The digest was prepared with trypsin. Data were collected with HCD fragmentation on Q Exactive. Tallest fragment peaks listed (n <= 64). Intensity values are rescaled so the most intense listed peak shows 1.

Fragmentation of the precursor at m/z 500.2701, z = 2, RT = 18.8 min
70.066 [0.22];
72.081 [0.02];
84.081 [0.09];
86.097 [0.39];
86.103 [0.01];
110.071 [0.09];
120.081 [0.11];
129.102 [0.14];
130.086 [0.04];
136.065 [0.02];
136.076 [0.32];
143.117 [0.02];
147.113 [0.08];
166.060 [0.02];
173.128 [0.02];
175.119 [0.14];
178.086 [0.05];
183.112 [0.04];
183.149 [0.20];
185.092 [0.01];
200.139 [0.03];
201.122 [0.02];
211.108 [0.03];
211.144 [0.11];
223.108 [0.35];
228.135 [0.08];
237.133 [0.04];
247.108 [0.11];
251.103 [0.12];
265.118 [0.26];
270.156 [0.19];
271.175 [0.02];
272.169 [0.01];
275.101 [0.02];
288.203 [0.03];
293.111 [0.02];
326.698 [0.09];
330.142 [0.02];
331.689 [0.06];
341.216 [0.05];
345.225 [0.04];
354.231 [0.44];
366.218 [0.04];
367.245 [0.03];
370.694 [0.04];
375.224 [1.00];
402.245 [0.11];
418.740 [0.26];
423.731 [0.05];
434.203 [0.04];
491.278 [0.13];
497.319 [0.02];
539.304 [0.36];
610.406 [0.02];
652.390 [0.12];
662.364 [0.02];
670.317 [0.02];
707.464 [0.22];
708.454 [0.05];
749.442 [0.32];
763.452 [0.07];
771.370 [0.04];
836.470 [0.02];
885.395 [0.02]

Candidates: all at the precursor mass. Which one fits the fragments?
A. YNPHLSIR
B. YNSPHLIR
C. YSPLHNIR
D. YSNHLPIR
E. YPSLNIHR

Option C: YSPLHNIR.

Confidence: very high
Ions assigned: Imm-P 70.066 | Imm-L/I 86.097 | Imm-H 110.071 | Imm-Y 136.076 | y1 175.119 | int(PL-28) 183.149 | int(SP) 185.092 | int(NI-28) 200.139 | int(PL) 211.144 | a2 223.108 | int(NI) 228.135 | b2 251.103 | y4^2+ 270.156 | y2-17 271.175 | y2 288.203 | y5^2+ 326.698 | b3-18 330.142 | y6^2+ 375.224 | y3 402.245 | y7^2+ 418.740 | y4 539.304 | y5 652.390 | y6 749.442 | y7 836.470